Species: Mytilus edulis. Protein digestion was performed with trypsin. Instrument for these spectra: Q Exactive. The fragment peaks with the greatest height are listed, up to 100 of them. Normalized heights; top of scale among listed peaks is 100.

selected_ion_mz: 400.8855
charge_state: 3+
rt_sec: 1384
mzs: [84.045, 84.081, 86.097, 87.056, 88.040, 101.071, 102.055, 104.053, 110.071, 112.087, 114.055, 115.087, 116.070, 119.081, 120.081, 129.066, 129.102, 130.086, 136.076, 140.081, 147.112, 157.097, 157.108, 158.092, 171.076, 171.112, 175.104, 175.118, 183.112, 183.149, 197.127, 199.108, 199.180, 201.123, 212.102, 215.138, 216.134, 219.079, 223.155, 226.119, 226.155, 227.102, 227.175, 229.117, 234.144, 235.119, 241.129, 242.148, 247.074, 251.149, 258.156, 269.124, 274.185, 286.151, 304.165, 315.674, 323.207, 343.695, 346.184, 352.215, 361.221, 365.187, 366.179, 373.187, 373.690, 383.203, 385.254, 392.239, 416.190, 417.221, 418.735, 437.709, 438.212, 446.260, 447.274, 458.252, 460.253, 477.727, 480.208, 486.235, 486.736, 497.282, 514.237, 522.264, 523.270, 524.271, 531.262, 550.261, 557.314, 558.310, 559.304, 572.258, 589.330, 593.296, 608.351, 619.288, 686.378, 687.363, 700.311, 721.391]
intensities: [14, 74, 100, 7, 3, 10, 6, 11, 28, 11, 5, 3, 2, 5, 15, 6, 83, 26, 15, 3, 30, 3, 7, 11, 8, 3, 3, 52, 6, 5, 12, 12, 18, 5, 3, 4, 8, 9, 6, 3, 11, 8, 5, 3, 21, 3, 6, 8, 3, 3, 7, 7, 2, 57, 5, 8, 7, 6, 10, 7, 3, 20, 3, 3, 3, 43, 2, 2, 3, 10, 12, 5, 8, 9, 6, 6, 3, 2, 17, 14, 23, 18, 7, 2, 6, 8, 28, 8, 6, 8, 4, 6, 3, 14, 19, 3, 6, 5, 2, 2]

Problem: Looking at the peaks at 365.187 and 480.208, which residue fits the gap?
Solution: The residue mass of aspartate (D) is 115.027, which matches the gap of 115.021.

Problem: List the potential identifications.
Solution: REPPKIDMSK, 99%

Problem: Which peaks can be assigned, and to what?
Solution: 147.11 is y(1) +K | 234.14 is y(2) +S | 365.19 is y(3) +M | 480.21 is y(4) +D | 593.30 is y(5) +I | 721.39 is y(6) +K | 458.25 is y(8)++ +PP | 286.15 is b(2) +RE | 383.20 is b(3) +P | 608.35 is b(5) +PK | 361.22 is b(6)++ +I | 418.74 is b(7)++ +D | 129.10 is y(1)-H2O | 130.09 is y(1)-NH3 | 216.13 is y(2)-H2O | 269.12 is b(2)-NH3 | 366.18 is b(3)-NH3 | 352.22 is b(6)-H2O++ | 258.16 is a(2) | 323.21 is int(PPK) | 84.05 is immonium E-H2O | 84.08 is immonium K-NH3 | 86.10 is immonium L/I | 88.04 is immonium D | 102.06 is immonium E | 104.05 is immonium M | 112.09 is immonium R-NH3

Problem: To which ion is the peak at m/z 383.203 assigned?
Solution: The ion b(3) gives the peak at m/z 383.203; it corresponds to the first 3 residues (REP), charge 1+.